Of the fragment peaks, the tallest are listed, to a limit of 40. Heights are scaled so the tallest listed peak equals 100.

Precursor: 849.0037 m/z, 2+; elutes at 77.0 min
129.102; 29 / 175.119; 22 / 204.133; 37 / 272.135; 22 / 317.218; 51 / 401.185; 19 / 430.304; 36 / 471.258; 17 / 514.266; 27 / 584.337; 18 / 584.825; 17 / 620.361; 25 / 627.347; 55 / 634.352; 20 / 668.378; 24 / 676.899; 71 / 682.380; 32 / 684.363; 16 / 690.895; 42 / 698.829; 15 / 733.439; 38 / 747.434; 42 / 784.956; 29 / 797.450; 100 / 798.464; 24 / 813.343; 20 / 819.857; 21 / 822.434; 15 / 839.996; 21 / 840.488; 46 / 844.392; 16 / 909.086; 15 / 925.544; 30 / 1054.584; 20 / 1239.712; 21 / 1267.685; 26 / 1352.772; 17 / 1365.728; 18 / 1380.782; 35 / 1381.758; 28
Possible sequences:
1. RDELLGLKENVIIGK	near certain, 99%
Molecular formula: C75H133N21O23
Share of listed intensity explained: 63%
Bond coverage: 12 of 14
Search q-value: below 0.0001
Species: Bacillus atrophaeus
What each peak is: y2 (204.133); y3 (317.218); y4 (430.304); b2 (272.135); b3 (401.185); b4 (514.266); b5 (627.347); b6 (684.363); b7 (797.450); b8 (925.544); b9 (1054.584); b10(2+) (584.825); b11 (1267.685); b11(2+) (634.352); b12 (1380.782); b12(2+) (690.895); b13(2+) (747.434); y1-H2O (129.102); b12-NH3(2+) (682.380); precursor-H2O(2+) (839.996); precursor-NH3(2+) (840.488); int KENV (471.258)

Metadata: Taxonomy: Bacillus atrophaeus ATCC 9372. Sample conditions: strain: ATCC 9372; material: spores; extract: SDS-PAGE single band, trypsin digest. Proteins were cut into peptides with trypsin. Instrument for these spectra: Q Exactive HF.